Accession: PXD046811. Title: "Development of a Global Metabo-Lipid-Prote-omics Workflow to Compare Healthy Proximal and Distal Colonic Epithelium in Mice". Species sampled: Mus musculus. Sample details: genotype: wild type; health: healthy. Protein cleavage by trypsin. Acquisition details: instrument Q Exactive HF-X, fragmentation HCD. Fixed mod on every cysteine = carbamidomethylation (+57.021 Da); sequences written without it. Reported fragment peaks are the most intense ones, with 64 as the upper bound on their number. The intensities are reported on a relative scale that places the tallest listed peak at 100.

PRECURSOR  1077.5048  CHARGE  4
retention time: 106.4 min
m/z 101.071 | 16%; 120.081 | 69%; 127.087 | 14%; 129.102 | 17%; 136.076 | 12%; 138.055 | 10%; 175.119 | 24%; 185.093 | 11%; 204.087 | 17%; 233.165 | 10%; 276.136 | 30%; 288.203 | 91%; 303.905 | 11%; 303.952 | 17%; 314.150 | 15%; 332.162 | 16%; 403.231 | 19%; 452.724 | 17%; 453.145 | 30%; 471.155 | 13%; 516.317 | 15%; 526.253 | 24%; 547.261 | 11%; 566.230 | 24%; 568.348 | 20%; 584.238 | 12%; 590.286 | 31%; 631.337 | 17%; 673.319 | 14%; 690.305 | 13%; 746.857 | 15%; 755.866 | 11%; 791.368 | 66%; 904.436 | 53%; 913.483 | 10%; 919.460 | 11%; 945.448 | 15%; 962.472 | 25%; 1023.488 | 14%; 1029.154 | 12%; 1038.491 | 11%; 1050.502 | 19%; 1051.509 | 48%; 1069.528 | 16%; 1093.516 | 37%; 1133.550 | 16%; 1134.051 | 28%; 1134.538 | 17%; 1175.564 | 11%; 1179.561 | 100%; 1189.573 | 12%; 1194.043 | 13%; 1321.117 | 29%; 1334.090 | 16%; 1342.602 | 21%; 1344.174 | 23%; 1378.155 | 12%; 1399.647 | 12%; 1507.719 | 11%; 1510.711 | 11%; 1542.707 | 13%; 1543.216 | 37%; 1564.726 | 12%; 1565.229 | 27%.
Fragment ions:
  175.119 y1+
  288.203 y2+
  403.231 y3+
  516.317 y4+
  631.337 y5+
  791.368 y6+
  962.472 y7+
  1093.516 y8+
  547.261 y8++
  1342.602 y23++
  1564.726 y27++
  690.305 b5+
  904.436 b7+
  452.724 b7++
  1051.509 b8+
  526.253 b8++
  1179.561 b9+
  590.286 b9++
  1510.711 b12+
  755.866 b12++
  945.448 y7-NH3+
  1189.573 y9-NH3+
  1334.090 y23-NH3++
  673.319 b11-H2O++
  746.857 b12-H2O++
  1542.707 b27-NH3++
  185.093 int(PS)
  276.136 int(FQ)
  314.150 int(PSF-H2O)
  332.162 int(PSF)
  101.071 immonium Q
  120.081 immonium F
  136.076 immonium Y
  1543.216 b27-NH3++ M+1
  1565.229 y27++ M+1
Candidate sequences:
  FRCPETLFQPSFIGMESAGIHETTYNSIMK[+43.0058]CDIDIR (toss-up)
Observed mass: 4305.990 Da